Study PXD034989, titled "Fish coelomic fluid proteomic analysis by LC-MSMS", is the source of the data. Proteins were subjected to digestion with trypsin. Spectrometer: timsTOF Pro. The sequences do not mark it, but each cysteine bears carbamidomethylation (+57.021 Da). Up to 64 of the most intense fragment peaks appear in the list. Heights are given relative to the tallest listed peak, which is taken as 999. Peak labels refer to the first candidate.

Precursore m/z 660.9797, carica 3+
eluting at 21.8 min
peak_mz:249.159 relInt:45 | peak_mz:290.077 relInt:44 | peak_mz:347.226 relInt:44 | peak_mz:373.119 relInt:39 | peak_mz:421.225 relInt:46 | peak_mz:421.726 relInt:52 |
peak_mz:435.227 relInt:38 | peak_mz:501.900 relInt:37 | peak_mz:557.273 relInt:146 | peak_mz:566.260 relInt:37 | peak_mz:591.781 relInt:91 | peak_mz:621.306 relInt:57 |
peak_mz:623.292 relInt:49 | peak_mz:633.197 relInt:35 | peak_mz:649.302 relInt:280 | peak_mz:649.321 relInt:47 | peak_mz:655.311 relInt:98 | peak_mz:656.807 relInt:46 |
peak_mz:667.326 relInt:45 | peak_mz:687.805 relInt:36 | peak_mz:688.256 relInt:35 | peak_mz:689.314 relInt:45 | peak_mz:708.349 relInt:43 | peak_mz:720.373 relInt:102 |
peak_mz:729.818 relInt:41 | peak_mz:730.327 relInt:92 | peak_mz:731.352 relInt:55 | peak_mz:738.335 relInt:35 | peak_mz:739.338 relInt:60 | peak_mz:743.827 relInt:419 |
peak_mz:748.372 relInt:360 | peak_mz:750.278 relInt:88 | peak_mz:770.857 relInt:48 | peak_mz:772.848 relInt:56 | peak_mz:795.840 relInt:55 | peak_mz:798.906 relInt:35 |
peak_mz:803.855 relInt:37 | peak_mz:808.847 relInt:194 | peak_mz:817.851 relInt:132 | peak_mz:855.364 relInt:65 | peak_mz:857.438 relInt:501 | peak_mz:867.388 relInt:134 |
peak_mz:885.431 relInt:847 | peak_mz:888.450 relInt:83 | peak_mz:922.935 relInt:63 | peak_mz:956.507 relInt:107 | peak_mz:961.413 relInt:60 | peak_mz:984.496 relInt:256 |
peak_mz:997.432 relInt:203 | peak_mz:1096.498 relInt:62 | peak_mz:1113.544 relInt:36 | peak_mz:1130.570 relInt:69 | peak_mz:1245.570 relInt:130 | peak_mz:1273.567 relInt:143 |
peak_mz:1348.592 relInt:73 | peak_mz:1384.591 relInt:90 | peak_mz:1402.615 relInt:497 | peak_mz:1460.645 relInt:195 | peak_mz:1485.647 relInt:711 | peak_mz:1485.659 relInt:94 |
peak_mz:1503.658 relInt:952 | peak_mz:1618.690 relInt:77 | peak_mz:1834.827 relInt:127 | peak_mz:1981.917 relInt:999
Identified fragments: {"347.226": "y3+ +VTK", "708.349": "y6+ +ETM", "997.432": "y8+ +EC", "1096.498": "y9+ +V", "649.302": "b5+", "748.372": "b6+ +V", "885.431": "b7+ +H", "984.496": "b8+ +V", "1113.544": "b9+ +E", "557.273": "b9++", "1273.567": "b10+ +C", "1402.615": "b11+ +E", "1503.658": "b12+ +T", "817.851": "b13++ +M", "867.388": "b14++ +V", "1834.827": "b15+ +T", "770.857": "y13-H2O++", "1384.591": "b11-H2O+", "1485.659": "b12-H2O+", "743.827": "b12-NH3++", "808.847": "b13-H2O++", "621.306": "a5+", "720.373": "a6+", "857.438": "a7+", "956.507": "a8+", "1245.570": "a10+"}
Top hit: HERPEVHVECETMVTK
How sure: 99%
Modifications: only the fixed ones | Theoretical neutral mass: 1979.9193 Da | Error: -1.0 ppm | Matched intensity: 61% | Backbone bonds with an ion: 11 of 15 | Observed mass: 1979.917 Da | Order taken from the database: H1-E5